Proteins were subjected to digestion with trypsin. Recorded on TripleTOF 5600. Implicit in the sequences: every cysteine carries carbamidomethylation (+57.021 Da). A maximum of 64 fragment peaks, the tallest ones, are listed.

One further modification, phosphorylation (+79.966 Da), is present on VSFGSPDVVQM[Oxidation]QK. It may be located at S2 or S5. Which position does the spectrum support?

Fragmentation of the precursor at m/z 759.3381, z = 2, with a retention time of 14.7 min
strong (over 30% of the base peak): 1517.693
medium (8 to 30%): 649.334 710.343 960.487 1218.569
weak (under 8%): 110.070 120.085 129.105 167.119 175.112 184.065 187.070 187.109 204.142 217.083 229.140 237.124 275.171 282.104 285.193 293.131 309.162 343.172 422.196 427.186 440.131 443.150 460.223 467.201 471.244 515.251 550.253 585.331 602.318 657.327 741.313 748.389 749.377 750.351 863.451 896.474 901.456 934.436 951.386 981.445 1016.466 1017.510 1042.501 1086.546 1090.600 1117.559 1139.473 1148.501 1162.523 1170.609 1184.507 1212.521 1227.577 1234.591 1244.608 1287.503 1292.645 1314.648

Looking at b_2 at 187.109 and y_10 at 1184.507, the match is with S5, not with S2. The site is S5: VSFGS[Phospho]PDVVQM[Oxidation]QK.

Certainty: 0.99
Ion assignments: 187.109 b_2; 275.171 y_2; 460.223 b_5-98; 515.251 y_9-98(2+); 649.334 y_5; 710.343 parent-98(2+); 748.389 y_6; 960.487 y_8; 1086.546 y_10-98; 1184.507 y_10